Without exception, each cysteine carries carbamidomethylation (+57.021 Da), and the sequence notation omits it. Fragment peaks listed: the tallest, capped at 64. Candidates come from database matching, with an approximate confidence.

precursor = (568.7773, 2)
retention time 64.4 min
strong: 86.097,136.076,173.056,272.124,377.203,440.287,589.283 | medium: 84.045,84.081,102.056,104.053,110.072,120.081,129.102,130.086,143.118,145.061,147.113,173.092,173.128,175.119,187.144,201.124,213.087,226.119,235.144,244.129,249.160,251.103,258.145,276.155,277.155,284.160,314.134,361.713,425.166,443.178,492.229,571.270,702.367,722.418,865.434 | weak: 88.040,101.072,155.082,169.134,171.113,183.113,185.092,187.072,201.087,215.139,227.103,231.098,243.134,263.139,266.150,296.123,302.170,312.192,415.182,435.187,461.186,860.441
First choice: DGVYIPDTEK
Conf.: 99%
Mods: none; Elemental formula: C50H77N11O19; Share of listed intensity explained: 72%; Measured neutral mass: 1135.540 Da
Assigned peaks:
147.113  y1
276.155  y2
377.203  y3
492.229  y4
589.283  y5
702.367  y6
865.434  y7
173.056  b2
272.124  b3
435.187  b4
129.102  y1-H2O
130.086  y1-NH3
258.145  y2-H2O
571.270  y5-H2O
88.040  a1
145.061  a2
244.129  a3
185.092  PD-CO internal
213.087  PD internal
231.098  TE internal
235.144  VY-CO internal
249.160  YI-CO internal
263.139  VY internal
277.155  YI internal
296.123  PDT-H2O internal
314.134  PDT internal
443.178  PDTE internal
84.045  imm E-H2O
84.081  imm K-NH3
86.097  imm L/I
102.056  imm E
136.076  imm Y

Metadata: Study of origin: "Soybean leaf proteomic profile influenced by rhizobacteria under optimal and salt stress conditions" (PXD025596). Source organism: Glycine max. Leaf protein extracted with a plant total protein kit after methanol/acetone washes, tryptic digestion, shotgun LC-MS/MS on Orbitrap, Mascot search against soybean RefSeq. The sample: material: leaf; setting: growth chamber, vermiculite; time: 28 days after planting. The proteins had been digested by trypsin. Instrument = Q Exactive HF.